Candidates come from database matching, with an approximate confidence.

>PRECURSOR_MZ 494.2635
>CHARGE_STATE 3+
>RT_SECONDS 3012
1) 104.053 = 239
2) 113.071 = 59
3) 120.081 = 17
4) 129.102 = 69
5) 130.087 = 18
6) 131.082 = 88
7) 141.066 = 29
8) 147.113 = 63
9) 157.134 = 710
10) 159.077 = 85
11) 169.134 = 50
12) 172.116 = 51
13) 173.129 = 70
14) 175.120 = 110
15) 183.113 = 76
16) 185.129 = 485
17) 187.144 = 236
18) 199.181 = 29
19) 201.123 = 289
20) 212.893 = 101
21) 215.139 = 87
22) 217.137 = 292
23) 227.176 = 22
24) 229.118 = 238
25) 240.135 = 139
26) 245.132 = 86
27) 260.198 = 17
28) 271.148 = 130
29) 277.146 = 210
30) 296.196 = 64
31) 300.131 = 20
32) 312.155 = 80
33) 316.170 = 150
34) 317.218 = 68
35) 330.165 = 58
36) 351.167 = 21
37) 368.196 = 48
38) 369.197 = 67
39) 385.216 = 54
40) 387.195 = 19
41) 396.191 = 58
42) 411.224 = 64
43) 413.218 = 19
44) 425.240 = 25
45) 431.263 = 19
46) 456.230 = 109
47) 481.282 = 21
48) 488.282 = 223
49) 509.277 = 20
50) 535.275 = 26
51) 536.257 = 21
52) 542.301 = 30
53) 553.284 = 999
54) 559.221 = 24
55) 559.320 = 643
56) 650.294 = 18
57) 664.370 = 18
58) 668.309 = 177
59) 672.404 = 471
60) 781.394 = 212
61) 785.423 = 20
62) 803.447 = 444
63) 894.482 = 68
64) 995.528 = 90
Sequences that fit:
  GTVEVTILDPSGHR - 99%
Mods: none
Chemical formula: C63H105N19O22
Theoretical neutral mass: 1479.7682 Da
Error: +0.3 ppm
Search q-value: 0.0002
Protein match: Uncharacterized protein (DPMN_118122, A0A9D4JN80)
Location: 187-200
Organism: Dreissena polymorpha
Measured neutral mass: 1479.769 Da
Stretches of unproven order: G1-T2, V3-E4, G12-H13
Labelled peaks:
131.082  a(2)
141.066  b(2)-H2O
159.077  b(2)
175.120  y(1)
240.135  b(3)-H2O
277.146  y(5)²⁺
312.155  TVE-H2O internal
330.165  TVE internal
369.197  y(3)
387.195  b(4)
456.230  y(4)
535.275  y(5)-H2O
536.257  y(5)-NH3
553.284  y(5)
650.294  y(6)-H2O
668.309  y(6)
781.394  y(7)
894.482  y(8)
995.528  y(9)

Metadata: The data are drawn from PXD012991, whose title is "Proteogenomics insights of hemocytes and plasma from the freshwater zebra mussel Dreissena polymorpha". The sample originates from Dreissena polymorpha. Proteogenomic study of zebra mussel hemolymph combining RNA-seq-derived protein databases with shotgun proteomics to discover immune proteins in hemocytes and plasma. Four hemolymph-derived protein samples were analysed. Enzyme: trypsin. Instrument of acquisition: Q Exactive.